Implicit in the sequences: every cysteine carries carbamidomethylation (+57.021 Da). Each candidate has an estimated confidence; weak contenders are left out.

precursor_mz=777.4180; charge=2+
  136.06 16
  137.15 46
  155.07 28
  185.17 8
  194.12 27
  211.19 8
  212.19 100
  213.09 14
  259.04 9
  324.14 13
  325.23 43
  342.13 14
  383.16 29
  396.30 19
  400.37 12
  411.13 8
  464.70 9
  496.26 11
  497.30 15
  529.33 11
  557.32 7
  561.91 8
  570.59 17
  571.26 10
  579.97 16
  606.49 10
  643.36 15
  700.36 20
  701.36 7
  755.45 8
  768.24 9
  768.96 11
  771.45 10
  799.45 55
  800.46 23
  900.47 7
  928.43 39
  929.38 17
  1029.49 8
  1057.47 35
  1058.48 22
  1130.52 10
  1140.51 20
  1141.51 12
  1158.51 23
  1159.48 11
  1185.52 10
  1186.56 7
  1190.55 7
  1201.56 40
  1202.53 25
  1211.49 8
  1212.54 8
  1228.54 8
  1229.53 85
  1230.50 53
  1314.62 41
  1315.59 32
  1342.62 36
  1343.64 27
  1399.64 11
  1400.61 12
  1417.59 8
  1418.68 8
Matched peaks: 155.07 y(1)+ +K(+8) | 212.19 y(2)+ +G | 325.23 y(3)+ +I | 396.30 y(4)+ +A | 497.30 y(5)+ +T | 755.45 y(7)+ +EE | 1058.48 y(10)+ +FGV | 383.16 b(3)+ +R(+10)TD | 496.26 b(4)+ +I | 643.36 b(5)+ +F | 700.36 b(6)+ +G | 799.45 b(7)+ +V | 400.37 b(7)++ | 928.43 b(8)+ +E | 464.70 b(8)++ | 1057.47 b(9)+ +E | 529.33 b(9)++ | 1158.51 b(10)+ +T | 579.97 b(10)++ | 1229.53 b(11)+ +A | 1342.62 b(12)+ +I | 1399.64 b(13)+ +G | 137.15 y(1)-H2O+ | 194.12 y(2)-H2O+ | 1140.51 b(10)-H2O+ | 1211.49 b(11)-H2O+ | 1212.54 b(11)-NH3+ | 900.47 a(8)+ | 1029.49 a(9)+ | 1130.52 a(10)+ | 768.24 precursor-H2O++ | 701.36 b(6)+ iso1 | 800.46 b(7)+ iso1 | 929.38 b(8)+ iso1 | 1159.48 b(10)+ iso1 | 1230.50 b(11)+ iso1 | 1343.64 b(12)+ iso1
Sequences that fit:
1) R(+10)TDIFGVEETAIGK(+8) | 99%
Mods: a heavy SILAC label on R1 and a heavy SILAC label on K14
Molecular formula: C55[13C]12H110N12[15N]6O23
Theoretical neutral mass: 1552.8216 Da
Error: -0.1 ppm
Backbone bonds with an ion: 11 of 13
Protein match: Splicing factor 3A subunit 1 (SF3A1, Q15459)

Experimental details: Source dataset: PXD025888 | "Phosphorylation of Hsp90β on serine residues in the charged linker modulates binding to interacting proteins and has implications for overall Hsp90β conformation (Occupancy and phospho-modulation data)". Taxon: Homo sapiens. Mass spectrometer: Orbitrap Fusion. Fragment masses are of low resolution, good to about 0.5 m/z.